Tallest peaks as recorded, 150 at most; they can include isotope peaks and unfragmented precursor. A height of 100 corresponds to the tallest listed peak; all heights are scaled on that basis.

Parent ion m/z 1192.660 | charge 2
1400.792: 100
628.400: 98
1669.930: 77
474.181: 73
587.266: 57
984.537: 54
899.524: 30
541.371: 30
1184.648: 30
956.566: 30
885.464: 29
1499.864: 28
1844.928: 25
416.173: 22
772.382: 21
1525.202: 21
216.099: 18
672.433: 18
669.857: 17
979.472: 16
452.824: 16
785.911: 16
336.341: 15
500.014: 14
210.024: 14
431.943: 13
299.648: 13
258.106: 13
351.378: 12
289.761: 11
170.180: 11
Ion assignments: 541.37 y5; 628.40 y6; 1400.79 y13; 1499.86 y14; 1669.93 y16; 899.52 y17^2; 216.10 b2; 474.18 b4; 587.27 b5; 772.38 b7; 885.46 b8; 984.54 b9
Sequence: NTEEIKGLVGC[Carbamidomethyl]DLLTISPALLK
P(correct): 0.90
Mods: carbamidomethylation on C11; Formula: C105H182N26O34S; Backbone bonds with an ion: 9 of 21; From protein: Transaldolase (tald-1, Q966C7); Protein positions: 229-250; Neutral mass: 2383.305 Da

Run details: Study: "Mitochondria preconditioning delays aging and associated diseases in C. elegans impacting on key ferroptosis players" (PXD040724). Derived from Caenorhabditis elegans. Sample conditions: material: whole worms; extract: tryptic digest of worm lysate. The peptides come from proteins digested with trypsin. Data were collected on Q Exactive.